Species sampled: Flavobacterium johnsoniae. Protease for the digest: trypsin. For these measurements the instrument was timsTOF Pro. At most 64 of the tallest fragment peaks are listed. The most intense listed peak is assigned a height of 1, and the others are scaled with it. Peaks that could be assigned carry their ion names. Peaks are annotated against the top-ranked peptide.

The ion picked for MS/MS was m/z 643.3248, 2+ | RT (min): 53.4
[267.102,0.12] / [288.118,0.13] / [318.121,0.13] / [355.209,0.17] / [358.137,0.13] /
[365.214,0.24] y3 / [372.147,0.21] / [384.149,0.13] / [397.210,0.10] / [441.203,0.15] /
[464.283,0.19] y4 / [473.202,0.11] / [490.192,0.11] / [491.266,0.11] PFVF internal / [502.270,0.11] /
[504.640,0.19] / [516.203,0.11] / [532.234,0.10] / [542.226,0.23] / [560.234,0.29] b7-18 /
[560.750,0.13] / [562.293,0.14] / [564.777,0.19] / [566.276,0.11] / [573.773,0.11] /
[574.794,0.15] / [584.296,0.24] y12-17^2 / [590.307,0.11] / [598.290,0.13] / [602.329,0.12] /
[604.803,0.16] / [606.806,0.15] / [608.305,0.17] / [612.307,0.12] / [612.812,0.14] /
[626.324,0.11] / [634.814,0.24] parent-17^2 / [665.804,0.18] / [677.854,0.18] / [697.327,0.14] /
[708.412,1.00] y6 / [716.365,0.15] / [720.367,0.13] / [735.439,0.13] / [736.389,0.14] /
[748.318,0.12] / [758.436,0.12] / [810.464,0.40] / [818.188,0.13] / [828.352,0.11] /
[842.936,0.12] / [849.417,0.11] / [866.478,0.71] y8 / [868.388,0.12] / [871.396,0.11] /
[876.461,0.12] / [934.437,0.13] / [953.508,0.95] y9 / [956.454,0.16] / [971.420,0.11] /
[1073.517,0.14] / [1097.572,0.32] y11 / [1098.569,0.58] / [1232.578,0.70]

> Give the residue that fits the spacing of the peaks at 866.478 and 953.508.
The interval measures 87.030 and matches serine (S), residue mass 87.032.

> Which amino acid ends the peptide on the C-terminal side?
K, lysine.

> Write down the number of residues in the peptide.
The peptide is 13 residues long.

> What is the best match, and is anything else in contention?
TSGSSGTPFVFAK 0.99

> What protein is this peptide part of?
Phenylacetate-CoA ligase (SAMN05444388_101906, A0A1M5HL63), residues 101 to 113; it is shared, with other genes numbering 1.

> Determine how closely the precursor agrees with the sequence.
The deviation from the calculated m/z of 643.3248 is 0.0 ppm.

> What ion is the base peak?
The signal at m/z 708.412 corresponds to y6, namely the last 6 residues (PFVFAK), charge 1+.